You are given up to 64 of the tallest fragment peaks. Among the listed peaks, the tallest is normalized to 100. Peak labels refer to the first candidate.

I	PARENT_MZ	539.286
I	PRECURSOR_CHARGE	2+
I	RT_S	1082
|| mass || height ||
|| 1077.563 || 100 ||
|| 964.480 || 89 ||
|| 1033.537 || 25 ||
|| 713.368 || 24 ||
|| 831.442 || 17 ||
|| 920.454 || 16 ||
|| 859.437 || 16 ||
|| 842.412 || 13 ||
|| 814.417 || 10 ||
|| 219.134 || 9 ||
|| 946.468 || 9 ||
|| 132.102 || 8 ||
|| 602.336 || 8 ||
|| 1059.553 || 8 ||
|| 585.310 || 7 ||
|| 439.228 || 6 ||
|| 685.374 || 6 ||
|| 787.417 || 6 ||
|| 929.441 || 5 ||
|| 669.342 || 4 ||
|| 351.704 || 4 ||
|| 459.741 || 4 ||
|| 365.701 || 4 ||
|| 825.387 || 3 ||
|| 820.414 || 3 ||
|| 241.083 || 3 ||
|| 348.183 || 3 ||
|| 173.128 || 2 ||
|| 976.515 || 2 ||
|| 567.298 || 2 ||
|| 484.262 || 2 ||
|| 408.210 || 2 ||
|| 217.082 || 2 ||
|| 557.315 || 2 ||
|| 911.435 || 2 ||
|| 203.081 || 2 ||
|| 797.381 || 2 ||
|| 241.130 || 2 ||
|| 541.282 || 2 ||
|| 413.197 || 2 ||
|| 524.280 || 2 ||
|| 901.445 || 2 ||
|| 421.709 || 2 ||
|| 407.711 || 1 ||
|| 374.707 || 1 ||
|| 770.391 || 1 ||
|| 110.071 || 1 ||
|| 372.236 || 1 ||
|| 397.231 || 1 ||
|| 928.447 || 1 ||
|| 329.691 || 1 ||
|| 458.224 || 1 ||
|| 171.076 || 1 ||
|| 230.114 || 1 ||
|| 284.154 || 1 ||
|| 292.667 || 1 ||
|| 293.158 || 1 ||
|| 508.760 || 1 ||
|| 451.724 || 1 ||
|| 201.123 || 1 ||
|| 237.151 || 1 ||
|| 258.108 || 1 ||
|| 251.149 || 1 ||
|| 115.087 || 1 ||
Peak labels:
132.102: y1
201.123: y2-18
219.134: y2
241.130: b2-17
251.149: b4^2
292.667: b5-18^2
293.158: b5-17^2
365.701: b6^2
397.231: b3-17
421.709: b7-17^2
458.224: y4-18
484.262: b4-17
585.310: b5-17
602.336: b5
713.368: b6-17
820.414: y7
831.442: a7
842.412: b7-17
859.437: b7
929.441: b8-17
946.468: b8
976.515: y8
1077.563: precursor
Candidate peptides:
1. TRRSTQESL: 99%
Chemical formula: C42H76N16O17; Calculated mass: 1076.5574 Da; Intensity explained: 51%; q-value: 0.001; From protein: Leucine-rich repeat-containing protein 41 (LRRC41, Q15345); Protein positions: 323-331; Taxon: Homo sapiens; Neutral mass: 1076.557 Da; Stretches of unproven order: R3-S4

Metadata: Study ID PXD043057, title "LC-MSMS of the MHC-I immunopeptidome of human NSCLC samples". In terms of species, the sample is from Homo sapiens. Proteogenomic study of the MHC class I immunopeptidome of primary non-small cell lung cancer tumors, using sample-specific RNA-seq databases to identify MHC I-associated peptides and classify them as mutated or unmutated tumor antigens. All runs are tumor samples from individual patients, some injected twice, with no treatment or control groups. The sample: material: lung tumor tissue; clinical group: non-small cell lung carcinoma; extract: MHC class I immunoprecipitation (W6/32), eluted peptides. A protease was not used on the sample before the peptides were measured. The data come from orbitrap.